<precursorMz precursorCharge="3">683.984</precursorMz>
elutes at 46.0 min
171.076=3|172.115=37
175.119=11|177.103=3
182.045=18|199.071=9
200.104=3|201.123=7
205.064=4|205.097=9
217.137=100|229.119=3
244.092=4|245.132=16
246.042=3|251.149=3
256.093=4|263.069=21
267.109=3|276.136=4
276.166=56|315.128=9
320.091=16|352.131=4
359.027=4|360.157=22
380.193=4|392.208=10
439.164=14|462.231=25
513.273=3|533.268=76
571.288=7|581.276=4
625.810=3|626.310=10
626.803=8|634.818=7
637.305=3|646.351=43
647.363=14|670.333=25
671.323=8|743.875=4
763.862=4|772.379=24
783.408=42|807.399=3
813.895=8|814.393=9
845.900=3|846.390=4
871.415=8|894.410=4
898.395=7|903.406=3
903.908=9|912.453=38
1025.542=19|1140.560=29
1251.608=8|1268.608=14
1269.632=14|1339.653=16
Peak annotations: 175.12 (y1 +R) | 276.17 (y2 +T) | 462.23 (y4 +GE) | 533.27 (y5 +A) | 646.35 (y6 +I) | 783.41 (y7 +H) | 392.21 (y7 2+) | 912.45 (y8 +E) | 1025.54 (y9 +I) | 513.27 (y9 2+) | 1140.56 (y10 +D) | 1268.61 (y11 +Q) | 634.82 (y11 2+) | 1339.65 (y12 +A) | 670.33 (y12 2+) | 743.88 (y13 2+ +F) | 772.38 (y14 2+ +G) | 845.90 (y15 2+ +M(ox)) | 903.41 (y16 2+ +D) | 245.13 (b2 +ML) | 360.16 (b3 +D) | 1251.61 (y11-NH3) | 625.81 (y11-H2O 2+) | 626.31 (y11-NH3 2+) | 763.86 (y14-NH3 2+) | 813.90 (y15-CH4SO 2+) | 871.42 (y16-CH4SO 2+) | 894.41 (y16-H2O 2+) | 217.14 (a2) | 177.10 (GF-CO internal) | 200.10 (AQ internal) | 201.12 (LD-CO internal) | 205.06 (M(ox)G internal) | 205.10 (GF internal) | 229.12 (LD internal) | 244.09 (QD internal) | 251.15 (HI internal) | 263.07 (DM(ox) internal) | 267.11 (EH internal) | 276.14 (GFA internal) | 315.13 (AQD internal) | 320.09 (DM(ox)G internal) | 352.13 (M(ox)GF internal) | 380.19 (IEH internal) | 814.39 (y15-CH4SO 2+ isotope)
Ranking:
1) MLDM(ox)GFAQDIEHIAGETR, 99%
Molecular formula: C86H136N24O30S2
Monoisotopic mass: 2048.9296 Da
Backbone bonds with an ion: 15 of 17
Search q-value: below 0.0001
Observed mass: 2048.930 Da
Stretches of unproven order: M1-L2, G15-E16

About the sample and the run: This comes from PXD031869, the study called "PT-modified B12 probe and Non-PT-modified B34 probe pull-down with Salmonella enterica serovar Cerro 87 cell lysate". In terms of species, the sample is from Salmonella enterica subsp. enterica serovar Cerro. Experimental condition: strain: Cerro 87; material: cell lysate pull-down; medium: LB; treatment: PT-modified DNA probe B12 pull-down. The digestion used trypsin. The peptides were measured on Q Exactive.